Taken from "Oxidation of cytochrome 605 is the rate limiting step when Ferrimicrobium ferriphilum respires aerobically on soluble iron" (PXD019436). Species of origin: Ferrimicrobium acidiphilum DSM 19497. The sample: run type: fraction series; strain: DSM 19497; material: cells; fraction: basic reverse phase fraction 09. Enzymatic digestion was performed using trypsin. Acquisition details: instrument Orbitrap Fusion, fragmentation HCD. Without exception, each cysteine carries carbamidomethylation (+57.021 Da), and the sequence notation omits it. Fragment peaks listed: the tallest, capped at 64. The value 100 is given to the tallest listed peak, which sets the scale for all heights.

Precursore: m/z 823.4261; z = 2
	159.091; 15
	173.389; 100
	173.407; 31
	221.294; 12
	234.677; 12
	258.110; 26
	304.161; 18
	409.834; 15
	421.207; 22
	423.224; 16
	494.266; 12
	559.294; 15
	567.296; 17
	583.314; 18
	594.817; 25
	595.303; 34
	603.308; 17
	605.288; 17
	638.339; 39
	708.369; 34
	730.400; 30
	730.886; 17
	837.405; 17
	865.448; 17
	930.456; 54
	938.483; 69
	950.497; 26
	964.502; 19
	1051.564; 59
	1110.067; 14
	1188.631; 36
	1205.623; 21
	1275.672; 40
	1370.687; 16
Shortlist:
1) ADALSHIEITTAFEK [99%]
PTMs: none
Mass error: +1.1 ppm
Explained intensity: 58%
Cleavages seen: 12 of 14
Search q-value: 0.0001
Protein's organism: Ferrimicrobium acidiphilum
Precursor neutral mass: 1644.838 Da
Explained peaks: {"258.11": "b3", "421.21": "int(TTAF)", "423.22": "y3", "494.27": "y4", "594.82": "y10^2", "595.30": "y5", "603.31": "b12-18^2", "638.34": "y11^2", "708.37": "b7", "730.40": "y13^2", "837.41": "b8", "938.48": "y8", "950.50": "b9", "1051.56": "y9", "1188.63": "y10", "1205.62": "b12-18", "1275.67": "y11", "1370.69": "b13"}